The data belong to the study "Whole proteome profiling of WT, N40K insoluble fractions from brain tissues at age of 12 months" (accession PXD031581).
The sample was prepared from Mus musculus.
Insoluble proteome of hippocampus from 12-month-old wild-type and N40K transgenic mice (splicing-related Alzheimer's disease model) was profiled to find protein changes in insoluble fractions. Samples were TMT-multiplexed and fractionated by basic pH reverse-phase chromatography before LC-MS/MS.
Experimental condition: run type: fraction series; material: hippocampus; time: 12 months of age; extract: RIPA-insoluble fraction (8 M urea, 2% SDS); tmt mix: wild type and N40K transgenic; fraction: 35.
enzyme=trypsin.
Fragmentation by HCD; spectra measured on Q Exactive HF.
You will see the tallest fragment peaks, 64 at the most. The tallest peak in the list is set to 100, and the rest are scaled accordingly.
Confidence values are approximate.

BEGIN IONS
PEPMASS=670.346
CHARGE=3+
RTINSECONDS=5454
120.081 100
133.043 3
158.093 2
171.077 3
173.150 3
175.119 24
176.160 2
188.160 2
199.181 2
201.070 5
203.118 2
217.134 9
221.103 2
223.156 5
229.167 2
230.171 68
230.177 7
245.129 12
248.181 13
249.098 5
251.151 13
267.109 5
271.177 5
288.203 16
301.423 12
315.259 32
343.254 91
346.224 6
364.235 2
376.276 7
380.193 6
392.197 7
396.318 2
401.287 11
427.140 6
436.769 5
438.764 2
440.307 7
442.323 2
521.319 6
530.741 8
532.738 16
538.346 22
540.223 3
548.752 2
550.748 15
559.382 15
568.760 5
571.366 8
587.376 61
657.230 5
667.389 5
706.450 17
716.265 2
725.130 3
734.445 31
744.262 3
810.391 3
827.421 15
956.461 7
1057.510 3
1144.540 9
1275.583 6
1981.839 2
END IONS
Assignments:
- y1, 175.12
- y2, 288.20
- y3, 401.29
- y4, 538.35
- y5, 667.39
- y6, 827.42
- y7, 956.46
- y8, 1057.51
- y9, 1144.54
- y10, 1275.58
- b1, 343.25
- b2, 440.31
- b3, 587.38
- b4, 734.45
- y1-NH3, 158.09
- y2-NH3, 271.18
- y4-NH3, 521.32
- y6-NH3, 810.39
- a1, 315.26
- a3, 559.38
- a4, 706.45
- int(PF-CO), 217.13
- int(HL-CO), 223.16
- int(PF), 245.13
- int(EH-H2O), 249.10
- int(HL), 251.15
- int(EH), 267.11
- int(HLI), 364.24
- int(EHL), 380.19
- int(PFF), 392.20
- int(C[Carbamidomethyl]EH), 427.14
- int(C[Carbamidomethyl]EHL), 540.22
- immonium F, 120.08
- immonium C(cam), 133.04
- tag ion, 230.17
Hits:
1) [TMT6plex]-IPFFMSTEC[Carbamidomethyl]EHLIR [confident, 99%]
Mods: a TMT 6/10/11-plex tag on the N-terminus and carbamidomethylation on C9
Chemical formula: C88[13C]4H142N21[15N]O24S2
Explained intensity: 81%
Measured neutral mass: 2008.016 Da
Residues the ladder does not order: none